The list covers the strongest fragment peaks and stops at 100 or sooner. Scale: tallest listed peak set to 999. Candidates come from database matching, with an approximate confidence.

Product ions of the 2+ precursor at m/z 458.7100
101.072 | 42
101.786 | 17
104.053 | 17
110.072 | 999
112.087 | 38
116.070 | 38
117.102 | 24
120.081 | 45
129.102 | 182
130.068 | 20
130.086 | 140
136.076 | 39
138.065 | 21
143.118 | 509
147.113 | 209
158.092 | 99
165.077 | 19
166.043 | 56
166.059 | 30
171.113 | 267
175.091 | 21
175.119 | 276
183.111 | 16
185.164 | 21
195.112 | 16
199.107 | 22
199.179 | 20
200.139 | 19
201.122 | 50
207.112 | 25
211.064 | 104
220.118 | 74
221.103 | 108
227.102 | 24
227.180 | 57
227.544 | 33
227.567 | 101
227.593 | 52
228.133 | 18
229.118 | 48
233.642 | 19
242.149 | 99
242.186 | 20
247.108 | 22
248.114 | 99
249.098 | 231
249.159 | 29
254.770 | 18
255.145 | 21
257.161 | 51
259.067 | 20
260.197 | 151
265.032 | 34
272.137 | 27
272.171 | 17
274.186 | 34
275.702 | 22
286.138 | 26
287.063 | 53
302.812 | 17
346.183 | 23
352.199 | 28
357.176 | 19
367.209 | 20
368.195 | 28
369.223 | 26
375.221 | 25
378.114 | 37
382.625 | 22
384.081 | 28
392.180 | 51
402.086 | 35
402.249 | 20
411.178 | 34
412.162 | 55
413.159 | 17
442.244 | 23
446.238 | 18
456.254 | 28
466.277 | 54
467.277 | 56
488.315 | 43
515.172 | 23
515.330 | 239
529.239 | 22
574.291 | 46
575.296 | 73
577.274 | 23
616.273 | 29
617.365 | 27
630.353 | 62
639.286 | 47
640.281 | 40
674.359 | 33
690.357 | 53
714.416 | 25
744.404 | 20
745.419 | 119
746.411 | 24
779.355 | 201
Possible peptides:
  HC[+45.9877]DLQVR (confidence 0.99)
Modifications: methylthio (MMTS) blocking on C2; Elemental formula: C36H61N13O11S2; Monoisotopic mass: 915.4055 Da; Precursor mass error: -0.0 ppm; Matched intensity: 34%; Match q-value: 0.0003; Organism: Homo sapiens; Neutral mass: 915.405 Da; Order not fixed by the main ion series: none
Fragment ions:
immonium Q	101.072
immonium H	110.072
immonium R-NH3	112.087
y1-NH3	158.092
y1	175.119
y2-NH3	257.161
a2	259.067
y2	274.186
b2	287.063
internal-DLQ	357.176
internal-C[+45.9877]DL	378.114
b3-H2O	384.081
b3	402.086
y3	402.249
b4	515.172
y4	515.330
y5	630.353
y6	779.355

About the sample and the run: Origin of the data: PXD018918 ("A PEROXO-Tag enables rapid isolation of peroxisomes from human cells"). This one is from Homo sapiens. Sample conditions: strain: HEK293T; material: whole-cell lysate; extract: none (whole-cell digest); pool: Control-PEROXO and HA-PEROXO cells combined, high pH fractionated. The proteins underwent trypsin digestion. Analysis was carried out on Q Exactive HF-X.